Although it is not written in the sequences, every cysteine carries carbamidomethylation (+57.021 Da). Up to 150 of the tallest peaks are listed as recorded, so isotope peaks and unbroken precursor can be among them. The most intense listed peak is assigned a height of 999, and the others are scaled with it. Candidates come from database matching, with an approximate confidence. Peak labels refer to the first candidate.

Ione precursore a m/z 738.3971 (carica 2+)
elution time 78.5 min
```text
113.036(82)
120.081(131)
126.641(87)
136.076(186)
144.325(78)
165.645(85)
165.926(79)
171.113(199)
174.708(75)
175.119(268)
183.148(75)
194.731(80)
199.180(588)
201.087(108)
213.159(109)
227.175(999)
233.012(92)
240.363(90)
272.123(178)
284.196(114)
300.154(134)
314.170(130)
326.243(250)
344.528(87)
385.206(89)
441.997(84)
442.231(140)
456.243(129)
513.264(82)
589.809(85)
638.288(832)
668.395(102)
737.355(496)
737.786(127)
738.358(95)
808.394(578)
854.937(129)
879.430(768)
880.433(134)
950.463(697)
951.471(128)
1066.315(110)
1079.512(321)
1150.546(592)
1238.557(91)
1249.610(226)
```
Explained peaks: 175.119 y1; 638.288 y5; 808.394 y7; 879.430 y8; 950.463 y9; 1079.512 y10; 1150.546 y11; 1249.610 y12; 227.175 b2; 326.243 b3; 668.395 b7; 199.180 a2; 171.113 int VA; 201.087 int AE; 213.159 int LV; 272.123 int AEA; 284.196 int LVA; 300.154 int VAE; 136.076 immonium Y; 880.433 y8 M+1; 951.471 y9 M+1
Peptide matches:
1. LLVAEAAAVGYQDR (very strong)
Modified residues: none; Elemental formula: C65H106N18O21; Calculated monoisotopic mass: 1474.7780 Da; Precursor error: +1.1 ppm; Intensity explained: 73%; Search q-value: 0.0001; Protein match: Desmoplakin b (LOC115591463, A0A671W225); Protein positions: 3034-3047; Species: Sparus aurata; Precursor neutral mass: 1474.780 Da; Order taken from the database: A8-V9, G10-D13

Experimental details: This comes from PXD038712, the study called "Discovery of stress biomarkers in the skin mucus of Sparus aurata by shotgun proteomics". The sample is from Sparus aurata. The sample: material: skin mucus; treatment: hypoxia. Proteins were cut into peptides with trypsin. MS used: Q Exactive.